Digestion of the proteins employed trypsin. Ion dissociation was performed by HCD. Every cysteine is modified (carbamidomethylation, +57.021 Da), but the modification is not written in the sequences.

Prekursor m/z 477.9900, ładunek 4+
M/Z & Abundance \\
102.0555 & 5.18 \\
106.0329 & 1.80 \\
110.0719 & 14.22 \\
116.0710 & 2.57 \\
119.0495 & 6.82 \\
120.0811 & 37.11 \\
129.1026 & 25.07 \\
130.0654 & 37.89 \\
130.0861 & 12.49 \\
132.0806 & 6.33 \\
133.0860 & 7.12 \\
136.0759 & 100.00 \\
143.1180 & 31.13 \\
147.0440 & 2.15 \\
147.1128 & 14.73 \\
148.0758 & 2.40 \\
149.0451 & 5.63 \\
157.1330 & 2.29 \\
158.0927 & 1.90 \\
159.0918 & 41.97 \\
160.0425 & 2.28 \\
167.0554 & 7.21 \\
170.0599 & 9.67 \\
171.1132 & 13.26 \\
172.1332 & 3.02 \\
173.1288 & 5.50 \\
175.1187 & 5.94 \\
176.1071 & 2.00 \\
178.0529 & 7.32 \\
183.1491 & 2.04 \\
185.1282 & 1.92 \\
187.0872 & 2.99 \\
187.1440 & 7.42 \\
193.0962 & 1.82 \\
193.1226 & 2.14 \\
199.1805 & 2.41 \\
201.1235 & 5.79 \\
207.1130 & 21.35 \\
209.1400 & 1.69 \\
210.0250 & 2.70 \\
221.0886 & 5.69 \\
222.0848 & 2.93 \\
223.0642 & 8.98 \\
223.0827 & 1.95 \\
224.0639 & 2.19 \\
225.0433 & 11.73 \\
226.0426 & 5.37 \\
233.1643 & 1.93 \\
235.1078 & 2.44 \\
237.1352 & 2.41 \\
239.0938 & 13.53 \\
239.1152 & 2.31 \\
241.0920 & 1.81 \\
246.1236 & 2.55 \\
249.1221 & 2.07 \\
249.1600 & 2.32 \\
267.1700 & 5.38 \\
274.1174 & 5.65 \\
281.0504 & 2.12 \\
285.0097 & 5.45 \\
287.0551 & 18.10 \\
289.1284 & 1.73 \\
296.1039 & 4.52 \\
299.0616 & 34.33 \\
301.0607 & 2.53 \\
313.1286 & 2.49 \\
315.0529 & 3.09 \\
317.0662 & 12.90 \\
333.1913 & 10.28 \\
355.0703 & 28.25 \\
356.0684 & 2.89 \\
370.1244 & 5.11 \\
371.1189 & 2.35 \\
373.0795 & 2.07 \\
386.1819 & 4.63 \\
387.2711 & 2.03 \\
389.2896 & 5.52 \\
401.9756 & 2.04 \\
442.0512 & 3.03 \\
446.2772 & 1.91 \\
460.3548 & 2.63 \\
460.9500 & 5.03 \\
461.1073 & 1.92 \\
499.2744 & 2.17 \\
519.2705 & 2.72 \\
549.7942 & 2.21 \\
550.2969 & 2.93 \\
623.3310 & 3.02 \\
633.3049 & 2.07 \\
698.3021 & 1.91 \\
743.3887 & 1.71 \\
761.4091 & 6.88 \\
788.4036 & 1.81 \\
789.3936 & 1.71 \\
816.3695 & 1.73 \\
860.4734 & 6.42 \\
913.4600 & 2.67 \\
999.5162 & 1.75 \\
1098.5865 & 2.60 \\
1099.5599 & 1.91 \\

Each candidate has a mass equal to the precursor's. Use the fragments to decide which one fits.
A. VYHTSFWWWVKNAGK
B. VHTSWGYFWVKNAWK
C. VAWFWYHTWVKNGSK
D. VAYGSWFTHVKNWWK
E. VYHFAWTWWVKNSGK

D. Per candidate, the matched b and y ions number 1 for A, 3 for B, 2 for C, 12 for D and 1 for E.

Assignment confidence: 0.90
Ions assigned:
| m/z | ion |
|---|---|
| 110.0719 | H immonium |
| 120.0811 | F immonium |
| 129.1026 | y1-H2O |
| 130.0861 | y1-NH3 |
| 136.0759 | Y immonium |
| 143.1180 | a2 |
| 147.1128 | y1 |
| 159.0918 | W immonium |
| 171.1132 | b2 |
| 207.1130 | int AY-CO |
| 209.1400 | int HV-CO |
| 235.1078 | int AY |
| 237.1352 | int HV |
| 239.1152 | int TH |
| 246.1236 | int SW-CO |
| 249.1221 | int FT |
| 274.1174 | int SW |
| 333.1913 | y2 |
| 386.1819 | int FTH |
| 499.2744 | y7^2 |
| 519.2705 | y3 |
| 549.7942 | y8^2 |
| 550.2969 | y8^2 iso1 |
| 623.3310 | y9^2 |
| 633.3049 | y4 |
| 761.4091 | y5 |
| 788.4036 | y12^2 |
| 860.4734 | y6 |
| 1098.5865 | y8 |